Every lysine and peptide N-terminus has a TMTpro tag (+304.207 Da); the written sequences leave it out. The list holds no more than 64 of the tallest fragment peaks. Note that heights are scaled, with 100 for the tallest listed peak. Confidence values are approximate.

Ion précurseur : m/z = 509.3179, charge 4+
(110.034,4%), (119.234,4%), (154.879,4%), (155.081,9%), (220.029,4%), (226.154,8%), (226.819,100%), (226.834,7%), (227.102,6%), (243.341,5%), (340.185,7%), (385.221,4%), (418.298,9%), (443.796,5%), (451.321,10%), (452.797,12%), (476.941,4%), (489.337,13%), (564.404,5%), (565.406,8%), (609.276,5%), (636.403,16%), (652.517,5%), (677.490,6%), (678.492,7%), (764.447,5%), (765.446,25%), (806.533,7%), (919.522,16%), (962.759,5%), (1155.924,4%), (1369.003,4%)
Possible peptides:
1. LAFEPGVIPELLK (0.99)
PTMs: only the fixed ones
Formula: C85[13C]14H162N16[15N]4O24
Theoretical neutral mass: 2033.2422 Da
Mass error: +0.1 ppm
Explained intensity: 35%
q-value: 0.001
Measured neutral mass: 2033.242 Da
Identified fragments: 340.185 [internal-IPE], 418.298 [b1], 451.321 [y1], 489.337 [b2], 564.404 [y2], 636.403 [b3], 677.490 [y3], 765.446 [b4], 806.533 [y4], 919.522 [b6]

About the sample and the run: Digestion enzyme: trypsin. The mass spectrometer was Orbitrap Fusion Lumos.